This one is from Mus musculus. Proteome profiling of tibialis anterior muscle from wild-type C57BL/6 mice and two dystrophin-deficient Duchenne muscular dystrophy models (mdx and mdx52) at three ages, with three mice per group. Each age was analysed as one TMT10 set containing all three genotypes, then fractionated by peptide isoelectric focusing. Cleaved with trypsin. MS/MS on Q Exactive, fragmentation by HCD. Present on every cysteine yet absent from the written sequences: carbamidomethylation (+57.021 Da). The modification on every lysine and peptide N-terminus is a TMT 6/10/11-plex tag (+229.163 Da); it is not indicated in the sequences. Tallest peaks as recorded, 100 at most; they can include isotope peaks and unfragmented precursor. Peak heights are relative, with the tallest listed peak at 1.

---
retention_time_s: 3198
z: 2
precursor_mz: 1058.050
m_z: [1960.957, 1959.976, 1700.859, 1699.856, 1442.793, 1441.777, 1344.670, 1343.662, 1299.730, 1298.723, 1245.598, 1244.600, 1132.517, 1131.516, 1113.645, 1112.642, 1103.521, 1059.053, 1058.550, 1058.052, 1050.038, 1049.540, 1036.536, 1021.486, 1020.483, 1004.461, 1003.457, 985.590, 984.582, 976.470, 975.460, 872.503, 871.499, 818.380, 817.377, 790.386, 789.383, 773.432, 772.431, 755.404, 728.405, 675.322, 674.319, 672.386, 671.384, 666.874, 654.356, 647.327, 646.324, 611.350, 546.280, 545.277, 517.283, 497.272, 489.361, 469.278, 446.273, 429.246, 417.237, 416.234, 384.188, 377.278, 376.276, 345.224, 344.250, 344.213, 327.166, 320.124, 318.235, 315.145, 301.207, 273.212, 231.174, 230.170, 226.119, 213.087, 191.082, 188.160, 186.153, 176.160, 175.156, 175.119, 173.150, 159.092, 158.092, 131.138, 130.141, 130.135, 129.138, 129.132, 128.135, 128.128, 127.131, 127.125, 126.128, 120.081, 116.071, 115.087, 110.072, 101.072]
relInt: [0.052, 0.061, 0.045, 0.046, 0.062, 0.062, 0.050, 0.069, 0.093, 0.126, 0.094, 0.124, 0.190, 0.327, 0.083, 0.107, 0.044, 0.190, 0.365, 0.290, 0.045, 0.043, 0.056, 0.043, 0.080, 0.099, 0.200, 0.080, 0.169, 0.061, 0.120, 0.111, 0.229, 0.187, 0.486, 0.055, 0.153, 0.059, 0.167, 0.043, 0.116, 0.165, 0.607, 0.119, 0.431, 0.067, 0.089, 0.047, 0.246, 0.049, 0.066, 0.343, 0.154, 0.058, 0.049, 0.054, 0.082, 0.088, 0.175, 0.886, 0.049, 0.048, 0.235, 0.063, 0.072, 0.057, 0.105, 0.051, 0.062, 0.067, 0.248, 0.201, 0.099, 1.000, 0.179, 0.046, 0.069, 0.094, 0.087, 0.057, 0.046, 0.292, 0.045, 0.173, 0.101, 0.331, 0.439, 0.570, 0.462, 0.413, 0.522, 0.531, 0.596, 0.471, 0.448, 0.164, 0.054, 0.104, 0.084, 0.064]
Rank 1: ADEEE(+14.02)WQIVTPQTGLR, probability 90%
Modified residues: methylation on E5
Elemental formula: C90[13C]4H148N23[15N]O31
Explained intensity: 88%
Bond coverage: 13 of 15
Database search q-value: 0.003
Source protein: Titin (Ttn, A2ASS6)
Location: 25750-25765
Organism: Mus musculus
Assigned peaks:
ion	m/z
imm(Q)	101.072
reporter	126.128
reporter	127.125
reporter	127.131
reporter	128.128
reporter	128.135
reporter	129.132
reporter	129.138
reporter	130.135
reporter	130.141
reporter	131.138
y1-NH3	158.092
imm(W)	159.092
y1	175.119
int(PQ)	226.119
whole tag	230.170
whole tag isotope	231.174
a1	273.212
b1	301.207
int(WQ)	315.145
int(TPQ)	327.166
y3	345.224
int(PQTG)	384.188
b2	416.234
b2 isotope	417.237
y4-NH3	429.246
y4	446.273
int(PQTGL)	497.272
a3	517.283
b3	545.277
b3 isotope	546.280
a4	646.324
a4 isotope	647.327
y6-NH3	654.356
y6	671.384
y6 isotope	672.386
b4	674.319
b4 isotope	675.322
y7-NH3	755.404
y7	772.431
y7 isotope	773.432
a5	789.383
a5 isotope	790.386
b5	817.377
b5 isotope	818.380
y8	871.499
y8 isotope	872.503
a6	975.460
a6 isotope	976.470
y9	984.582
y9 isotope	985.590
b6	1003.457
b6 isotope	1004.461
precursor++	1058.052
precursor++ isotope	1058.550
precursor++ 2nd isotope	1059.053
a7	1103.521
y10	1112.642
y10 isotope	1113.645
b7	1131.516
b7 isotope	1132.517
b8	1244.600
b8 isotope	1245.598
y11	1298.723
y11 isotope	1299.730
b9	1343.662
b9 isotope	1344.670
y12	1441.777
y14	1699.856
y14 isotope	1700.859